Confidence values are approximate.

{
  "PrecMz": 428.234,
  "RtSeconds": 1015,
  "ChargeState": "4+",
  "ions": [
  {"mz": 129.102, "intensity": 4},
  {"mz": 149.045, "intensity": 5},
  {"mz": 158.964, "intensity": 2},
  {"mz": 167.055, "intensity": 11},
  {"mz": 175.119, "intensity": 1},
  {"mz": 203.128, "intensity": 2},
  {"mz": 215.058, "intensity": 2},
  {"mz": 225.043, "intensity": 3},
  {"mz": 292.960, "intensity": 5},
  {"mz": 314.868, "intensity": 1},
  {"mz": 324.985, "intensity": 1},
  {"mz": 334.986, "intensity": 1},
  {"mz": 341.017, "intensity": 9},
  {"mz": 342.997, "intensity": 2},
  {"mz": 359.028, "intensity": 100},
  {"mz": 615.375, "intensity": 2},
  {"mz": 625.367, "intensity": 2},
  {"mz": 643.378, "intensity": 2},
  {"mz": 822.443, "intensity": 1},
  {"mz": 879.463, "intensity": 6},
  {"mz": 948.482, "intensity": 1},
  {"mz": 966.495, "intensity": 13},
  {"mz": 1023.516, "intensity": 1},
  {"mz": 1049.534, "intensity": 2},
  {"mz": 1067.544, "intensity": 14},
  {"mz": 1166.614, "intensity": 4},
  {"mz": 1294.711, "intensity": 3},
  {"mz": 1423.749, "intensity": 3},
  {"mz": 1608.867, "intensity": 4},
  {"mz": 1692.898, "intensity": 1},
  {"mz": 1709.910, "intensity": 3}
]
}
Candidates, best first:
1. TGKEKVTSGSTTTTRR - 0.99
Formula: C68H124N24O27 | Monoisotopic mass: 1708.9068 Da | Intensity explained: 28%
Annotated peaks:
y1: 175.119
b6-18: 625.367
b6: 643.378
y7: 822.443
y8: 879.463
y9-18: 948.482
y9: 966.495
y10-18: 1049.534
y10: 1067.544
y11: 1166.614
y12: 1294.711
y13: 1423.749
y15: 1608.867
precursor: 1709.910

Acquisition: The sample was sourced from Homo sapiens. Conditions of this sample: material: wound fluid; method: Q Exactive HF-X, label free, data-dependent acquisition. The experiment did not involve protease digestion of the sample.